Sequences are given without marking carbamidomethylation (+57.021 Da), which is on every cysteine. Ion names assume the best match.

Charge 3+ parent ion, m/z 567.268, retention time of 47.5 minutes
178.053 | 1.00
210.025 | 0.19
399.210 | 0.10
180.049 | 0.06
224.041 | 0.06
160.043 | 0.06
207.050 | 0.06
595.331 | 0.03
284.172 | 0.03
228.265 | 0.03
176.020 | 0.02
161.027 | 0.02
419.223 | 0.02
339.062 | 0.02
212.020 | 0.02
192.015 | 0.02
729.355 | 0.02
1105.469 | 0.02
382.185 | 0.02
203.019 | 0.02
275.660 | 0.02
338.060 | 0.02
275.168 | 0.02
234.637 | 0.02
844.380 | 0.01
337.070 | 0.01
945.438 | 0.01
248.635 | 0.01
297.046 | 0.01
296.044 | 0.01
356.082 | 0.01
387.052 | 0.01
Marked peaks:
248.635 b4++
275.168 y2+
382.185 b3-NH3+
399.210 b3+
419.223 y4+
595.331 b5+
729.355 y6+
844.380 y7+
945.438 y8+
1105.469 y9+
Match: QRNPVCTDYFSGQK - 0.90
Modified residues: only the fixed ones
Molecular formula: C72H110N22O24S
Theoretical neutral mass: 1698.7784 Da
Intensity explained: 13%
Backbone bonds with an ion: 8 of 13

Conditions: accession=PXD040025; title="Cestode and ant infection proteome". The sample under study is from Temnothorax nylanderi. The study asks how the cestode Anomotaenia brevis changes its ant intermediate host Temnothorax nylanderi, which lives longer and changes behaviour and colour when infected. Haemolymph proteomes of infected ants and uninfected ants were compared to find parasite-secreted proteins and shifts in host proteins. Digestion: trypsin. MS2 spectra: HCD, acquired on Q Exactive HF.